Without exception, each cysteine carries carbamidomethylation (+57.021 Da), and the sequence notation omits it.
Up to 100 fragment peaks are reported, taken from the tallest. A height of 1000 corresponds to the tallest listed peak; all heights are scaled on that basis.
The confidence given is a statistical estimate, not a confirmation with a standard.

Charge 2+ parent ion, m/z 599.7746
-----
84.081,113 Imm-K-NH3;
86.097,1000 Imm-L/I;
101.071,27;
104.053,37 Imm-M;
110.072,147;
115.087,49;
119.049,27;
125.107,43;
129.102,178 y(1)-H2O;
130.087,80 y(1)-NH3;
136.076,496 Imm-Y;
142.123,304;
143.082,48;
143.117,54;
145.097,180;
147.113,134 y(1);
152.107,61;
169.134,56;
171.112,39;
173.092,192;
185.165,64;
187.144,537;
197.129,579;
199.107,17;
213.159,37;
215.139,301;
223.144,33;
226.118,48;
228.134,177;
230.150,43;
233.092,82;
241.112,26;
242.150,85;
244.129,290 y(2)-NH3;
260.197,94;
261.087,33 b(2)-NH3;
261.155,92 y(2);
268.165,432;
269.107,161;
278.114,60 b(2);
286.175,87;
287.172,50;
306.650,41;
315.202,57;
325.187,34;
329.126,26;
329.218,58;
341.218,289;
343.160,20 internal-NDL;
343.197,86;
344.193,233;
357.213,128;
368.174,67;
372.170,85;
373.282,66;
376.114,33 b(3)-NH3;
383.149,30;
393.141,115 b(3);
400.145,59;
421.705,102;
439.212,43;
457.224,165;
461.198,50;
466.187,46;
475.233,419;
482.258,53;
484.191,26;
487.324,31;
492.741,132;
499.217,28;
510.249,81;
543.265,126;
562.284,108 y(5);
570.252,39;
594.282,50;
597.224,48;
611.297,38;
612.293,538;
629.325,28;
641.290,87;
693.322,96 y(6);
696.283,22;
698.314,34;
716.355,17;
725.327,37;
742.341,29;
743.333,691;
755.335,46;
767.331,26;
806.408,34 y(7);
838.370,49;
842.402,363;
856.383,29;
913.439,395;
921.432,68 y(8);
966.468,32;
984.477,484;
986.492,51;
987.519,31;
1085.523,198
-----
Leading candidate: YNDLMTAENK
How sure: secure
Runners-up: none
Formula: C50H79N13O19S
Calculated mass: 1197.5336 Da
Error: +0.9 ppm
Share of listed intensity explained: 23%
Bond coverage: 6 of 9
Protein's organism: Drosophila melanogaster
Precursor neutral mass: 1197.535 Da

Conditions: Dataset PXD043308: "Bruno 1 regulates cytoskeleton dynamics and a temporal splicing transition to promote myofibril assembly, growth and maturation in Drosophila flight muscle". Organism of origin: Drosophila melanogaster. Conditions of this sample: material: flight muscle. Peptides were generated by digestion with trypsin. MS/MS on Q Exactive HF, fragmentation by HCD.